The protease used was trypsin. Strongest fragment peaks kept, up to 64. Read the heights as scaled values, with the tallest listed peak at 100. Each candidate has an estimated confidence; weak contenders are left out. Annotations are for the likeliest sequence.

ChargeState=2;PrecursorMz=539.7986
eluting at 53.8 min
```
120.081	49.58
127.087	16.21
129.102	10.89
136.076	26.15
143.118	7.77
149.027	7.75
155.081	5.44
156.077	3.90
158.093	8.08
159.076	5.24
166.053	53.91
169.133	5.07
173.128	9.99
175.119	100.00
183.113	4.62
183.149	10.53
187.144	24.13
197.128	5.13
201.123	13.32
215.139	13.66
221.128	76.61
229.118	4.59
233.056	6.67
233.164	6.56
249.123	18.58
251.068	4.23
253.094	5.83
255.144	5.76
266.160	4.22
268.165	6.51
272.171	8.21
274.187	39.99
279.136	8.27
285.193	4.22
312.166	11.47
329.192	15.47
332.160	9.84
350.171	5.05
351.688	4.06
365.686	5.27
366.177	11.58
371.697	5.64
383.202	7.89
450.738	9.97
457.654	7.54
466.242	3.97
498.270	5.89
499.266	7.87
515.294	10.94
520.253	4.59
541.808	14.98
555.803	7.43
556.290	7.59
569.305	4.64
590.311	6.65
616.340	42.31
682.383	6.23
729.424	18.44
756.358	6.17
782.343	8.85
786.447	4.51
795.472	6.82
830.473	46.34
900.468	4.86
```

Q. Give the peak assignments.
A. {"y1 +R": 175.119, "y2 +P": 272.171, "y3 +G": 329.192, "y5 +SV": 515.294, "y6 +T": 616.340, "y7 +I": 729.424, "y8 +T": 830.473, "b2 +TF": 249.123, "b3 +T": 350.171, "y1-17": 158.093, "y2-17": 255.144, "y3-17": 312.166, "y5-17": 498.270, "b3-18": 332.160, "a2": 221.128, "int(GP-28)": 127.087, "int(GP)": 155.081, "int(TI-28)": 187.144, "int(TI-18)": 197.128, "int(TI)": 215.139, "Imm-F": 120.081}

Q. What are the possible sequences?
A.
- TFTITSVGPR 99%

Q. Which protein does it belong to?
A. guanylate cyclase (PTSG_00667, F2TX50, Salpingoeca rosetta), residues 225 to 234.

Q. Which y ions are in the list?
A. y1, y2, y3, y5, y6, y7 and y8.

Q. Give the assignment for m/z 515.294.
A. At m/z 515.294: y5, corresponding to the last 5 residues (SVGPR), charge 1+.